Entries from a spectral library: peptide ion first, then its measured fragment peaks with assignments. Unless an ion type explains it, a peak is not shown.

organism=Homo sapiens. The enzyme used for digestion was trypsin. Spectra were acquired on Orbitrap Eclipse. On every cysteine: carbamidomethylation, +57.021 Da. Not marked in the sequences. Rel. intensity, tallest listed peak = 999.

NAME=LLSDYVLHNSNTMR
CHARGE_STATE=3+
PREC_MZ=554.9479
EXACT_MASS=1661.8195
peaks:
173.128 : 12 (internal LS-CO)
175.119 : 32 (y(1))
199.180 : 431 (a(2))
201.123 : 13 (internal LS)
227.175 : 180 (b(2))
251.150 : 12 (internal LH)
314.207 : 11 (b(3))
316.150 : 11 (internal LSD)
366.130 : 119 (internal SDY)
378.166 : 11 (internal DYV)
430.196 : 79 (y(7)²⁺)
465.198 : 73 (internal SDYV)
486.737 : 69 (y(8)²⁺)
521.250 : 15 (y(4))
536.272 : 40 (y(9)²⁺)
548.944 : 62 (parent-H2O³⁺)
549.278 : 72 (parent-H2O³⁺ M+1)
608.282 : 49 (y(5))
617.803 : 112 (y(10)²⁺)
675.317 : 64 (y(11)²⁺)
709.828 : 27 (y(12)-H2O²⁺)
710.323 : 44 (y(12)-NH3²⁺)
718.832 : 999 (y(12)²⁺)
722.325 : 162 (y(6))
766.369 : 29 (y(13)-H2O²⁺)
775.375 : 178 (y(13)²⁺)
775.876 : 185 (y(13)²⁺ M+1)
842.358 : 13 (y(7)-NH3)
859.383 : 234 (y(7))
972.467 : 174 (y(8))
1071.535 : 34 (y(9))
//
Probability: 99%

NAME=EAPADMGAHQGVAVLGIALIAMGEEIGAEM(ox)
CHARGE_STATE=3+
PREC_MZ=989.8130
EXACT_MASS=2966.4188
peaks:
166.053 : 658 (y(1))
277.085 : 531 (y(2)-H2O)
284.123 : 89 (internal PAD)
295.096 : 280 (y(2))
366.133 : 181 (y(3))
371.192 : 81 (internal EIGA)
423.154 : 734 (y(4))
536.238 : 336 (y(5))
618.276 : 208 (b(13)²⁺)
667.810 : 121 (b(14)²⁺)
724.353 : 287 (b(15)²⁺)
752.863 : 419 (b(16)²⁺)
809.405 : 286 (b(17)²⁺)
844.923 : 629 (b(18)²⁺)
845.425 : 999 (b(18)²⁺ M+1)
851.343 : 486 (y(8))
901.466 : 677 (b(19)²⁺)
958.007 : 395 (b(20)²⁺)
982.384 : 410 (y(9))
993.526 : 567 (b(21)²⁺)
1053.422 : 355 (y(10))
1059.046 : 319 (b(22)²⁺)
1087.554 : 103 (b(23)²⁺)
1166.505 : 197 (y(11))
1216.596 : 130 (b(25)²⁺)
1273.141 : 162 (b(26)²⁺)
1279.585 : 100 (y(12))
1316.608 : 125 (b(14)-H2O)
1334.612 : 149 (b(14))
1617.796 : 170 (b(17))
//
Probability: 99%

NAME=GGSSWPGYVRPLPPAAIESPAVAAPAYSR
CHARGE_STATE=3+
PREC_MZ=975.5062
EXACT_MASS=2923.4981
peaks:
159.091 : 41 (immonium W)
169.097 : 33 (internal PA)
271.103 : 30 (b(4)-H2O)
447.198 : 127 (a(5))
457.183 : 166 (b(5)-H2O)
475.193 : 126 (b(5))
501.772 : 157 (y(10)²⁺)
545.288 : 49 (y(11)²⁺)
579.313 : 30 (internal PPAAIE)
593.304 : 213 (y(5))
664.341 : 189 (y(6))
735.378 : 287 (y(7))
797.411 : 92 (b(16)²⁺)
797.913 : 98 (b(16)²⁺ M+1)
834.443 : 254 (y(8))
853.953 : 89 (b(17)²⁺)
854.455 : 111 (b(17)²⁺ M+1)
905.483 : 91 (y(9))
918.474 : 107 (b(18)²⁺)
918.976 : 139 (b(18)²⁺ M+1)
952.986 : 32 (b(19)-H2O²⁺)
953.487 : 62 (b(19)-H2O²⁺ M+1)
961.990 : 157 (b(19)²⁺)
962.492 : 254 (b(19)²⁺ M+1)
969.836 : 67 (parent-NH3³⁺)
1002.535 : 587 (y(10))
1017.558 : 35 (y(20)²⁺)
1018.060 : 62 (y(20)²⁺ M+1)
1046.035 : 43 (b(21)²⁺)
1047.499 : 32 (b(10))
1067.093 : 36 (y(21)²⁺)
1089.567 : 312 (y(11))
1095.569 : 49 (b(22)²⁺)
1096.071 : 86 (b(22)²⁺ M+1)
1131.088 : 32 (b(23)²⁺)
1131.589 : 86 (b(23)²⁺ M+1)
1166.606 : 44 (b(24)²⁺)
1177.134 : 31 (y(23)²⁺)
1177.636 : 76 (y(23)²⁺ M+1)
1217.157 : 43 (y(24)-NH3²⁺)
1218.610 : 209 (y(12))
1225.662 : 492 (y(24)²⁺)
1226.163 : 999 (y(24)²⁺ M+1)
1257.636 : 118 (b(12))
1331.693 : 50 (y(13))
1593.814 : 38 (b(16))
1594.818 : 45 (b(16) M+1)
1835.941 : 43 (b(18))
1922.973 : 64 (b(19))
1923.976 : 83 (b(19) M+1)
//
Probability: 99%

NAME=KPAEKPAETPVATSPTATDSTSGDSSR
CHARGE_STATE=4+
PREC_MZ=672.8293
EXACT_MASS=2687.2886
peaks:
217.082 : 94 (internal TD)
349.183 : 217 (y(3))
426.235 : 92 (b(4))
464.210 : 134 (y(4))
497.707 : 75 (y(10)-H2O²⁺)
506.712 : 100 (y(10)²⁺)
521.231 : 668 (y(5))
535.953 : 79 (b(16)³⁺)
536.288 : 113 (b(16)³⁺ M+1)
574.818 : 127 (b(11)²⁺)
593.316 : 93 (b(18)³⁺)
593.649 : 119 (b(18)³⁺ M+1)
608.263 : 935 (y(6))
610.337 : 160 (b(12)²⁺)
632.274 : 109 (y(13)-H2O²⁺)
641.280 : 159 (y(13)²⁺)
651.855 : 205 (b(13)-H2O²⁺)
660.669 : 94 (b(20)³⁺)
660.861 : 267 (b(13)²⁺)
668.326 : 549 (parent-H2O⁴⁺)
668.576 : 999 (parent-NH3⁴⁺)
668.827 : 992 (parent-NH3⁴⁺ M+1)
695.371 : 330 (b(14)-H2O²⁺)
704.377 : 821 (b(14)²⁺)
709.310 : 492 (y(7))
794.422 : 325 (b(16)-H2O²⁺)
796.342 : 707 (y(8))
803.426 : 365 (b(16)²⁺)
829.940 : 103 (b(17)-H2O²⁺)
838.945 : 330 (b(17)²⁺)
839.446 : 414 (b(17)²⁺ M+1)
911.368 : 592 (y(9))
952.508 : 144 (b(9))
981.493 : 111 (b(20)-H2O²⁺)
1012.416 : 404 (y(10))
1065.441 : 77 (y(11)-H2O)
1083.452 : 112 (y(11))
//
Probability: 99%